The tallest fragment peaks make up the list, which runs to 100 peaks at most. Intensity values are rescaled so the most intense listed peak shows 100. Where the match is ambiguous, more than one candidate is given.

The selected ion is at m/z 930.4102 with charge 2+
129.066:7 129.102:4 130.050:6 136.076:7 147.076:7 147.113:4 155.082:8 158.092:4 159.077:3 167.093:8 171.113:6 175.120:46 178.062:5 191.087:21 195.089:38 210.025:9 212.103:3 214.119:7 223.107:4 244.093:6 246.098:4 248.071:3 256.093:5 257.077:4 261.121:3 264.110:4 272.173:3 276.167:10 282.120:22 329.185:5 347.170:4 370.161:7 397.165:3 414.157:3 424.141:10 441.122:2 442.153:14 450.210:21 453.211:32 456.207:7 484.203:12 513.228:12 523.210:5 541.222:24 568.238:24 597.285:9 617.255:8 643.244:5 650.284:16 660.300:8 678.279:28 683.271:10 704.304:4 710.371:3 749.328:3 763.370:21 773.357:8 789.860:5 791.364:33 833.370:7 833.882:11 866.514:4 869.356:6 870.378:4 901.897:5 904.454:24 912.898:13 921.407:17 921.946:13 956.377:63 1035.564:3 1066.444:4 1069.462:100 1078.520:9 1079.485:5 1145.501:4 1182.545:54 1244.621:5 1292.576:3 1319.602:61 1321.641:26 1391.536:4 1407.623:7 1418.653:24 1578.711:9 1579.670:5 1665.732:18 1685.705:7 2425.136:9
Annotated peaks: 175.120 y1 | 453.211 y3 | 568.238 y4 | 683.271 y5 | 869.356 y6 | 956.377 y7 | 1069.462 y8 | 1182.545 y9 | 1319.602 y10 | 660.300 y10²⁺ | 1418.653 y11 | 1578.711 y12 | 789.860 y12²⁺ | 1665.732 y13 | 833.370 y13²⁺ | 901.897 y14²⁺ | 195.089 b2 | 282.120 b3 | 442.153 b4 | 541.222 b5 | 678.279 b6 | 791.364 b7 | 904.454 b8 | 1292.576 b11 | 1407.623 b12 | 704.304 b12²⁺ | 1685.705 b14 | 158.092 y1-NH3 | 264.110 b3-H2O | 424.141 b4-H2O | 523.210 b5-H2O | 773.357 b7-H2O | 167.093 a2 | 414.157 a4 | 513.228 a5 | 650.284 a6 | 763.370 a7 | 921.407 p-H2O²⁺ | 248.071 SC[Carbamidomethyl] internal | 397.165 C[Carbamidomethyl]VH internal | 136.076 Y immonium
Likeliest peptide: GHSC[Carbamidomethyl]VHIISWDDYDR [0.99]
Mods: carbamidomethylation on C4
Mass error: +0.1 ppm
Share of listed intensity explained: 70%
Source protein: Lysine--tRNA ligase (lysS, A0ABY3Z3N2)
Protein's organism: Streptomyces rimosus

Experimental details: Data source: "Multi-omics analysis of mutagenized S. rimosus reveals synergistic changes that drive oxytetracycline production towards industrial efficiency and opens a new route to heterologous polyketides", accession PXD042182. This one is from Streptomyces rimosus subsp. rimosus. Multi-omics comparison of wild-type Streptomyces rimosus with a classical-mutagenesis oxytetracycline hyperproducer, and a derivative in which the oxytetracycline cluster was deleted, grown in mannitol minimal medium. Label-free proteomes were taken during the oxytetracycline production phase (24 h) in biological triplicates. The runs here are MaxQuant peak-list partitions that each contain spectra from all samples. The proteins underwent trypsin digestion. MS instrument: Q Exactive HF. Peaks come from MaxQuant's processed lists, in which most multiply charged fragments are given as 1+.